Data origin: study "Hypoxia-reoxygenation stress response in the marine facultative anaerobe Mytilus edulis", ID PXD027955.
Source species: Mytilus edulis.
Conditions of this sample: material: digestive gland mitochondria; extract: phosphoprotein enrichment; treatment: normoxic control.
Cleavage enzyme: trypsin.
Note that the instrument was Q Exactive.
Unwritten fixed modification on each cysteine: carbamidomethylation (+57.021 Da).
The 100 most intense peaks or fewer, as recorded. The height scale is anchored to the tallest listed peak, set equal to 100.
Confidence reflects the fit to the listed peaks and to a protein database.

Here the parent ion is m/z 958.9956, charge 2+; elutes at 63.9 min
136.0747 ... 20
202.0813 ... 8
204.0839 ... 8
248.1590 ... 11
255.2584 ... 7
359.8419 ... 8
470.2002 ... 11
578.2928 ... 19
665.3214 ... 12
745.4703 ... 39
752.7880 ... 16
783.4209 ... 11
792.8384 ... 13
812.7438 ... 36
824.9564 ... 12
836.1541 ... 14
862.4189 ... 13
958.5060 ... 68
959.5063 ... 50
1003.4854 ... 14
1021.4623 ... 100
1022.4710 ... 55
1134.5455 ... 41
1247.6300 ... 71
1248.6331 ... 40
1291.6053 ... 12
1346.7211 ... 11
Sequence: LQQSNVLIGGNQSCGITK, 90%
Modifications: only the fixed ones
Mass error: -1.0 ppm
Explained intensity: 51%
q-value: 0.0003
Precursor neutral mass: 1915.977 Da
Residues the ladder does not order: L1-V6, G9-Q12, C14-I16, T17-K18
Ions assigned: {"202.0813": "internal-SN", "248.1590": "y2", "578.2928": "y5", "665.3214": "y6", "783.4209": "b7", "1021.4623": "y10", "1022.4710": "y10+i", "1134.5455": "y11", "1247.6300": "y12", "1248.6331": "y12+i"}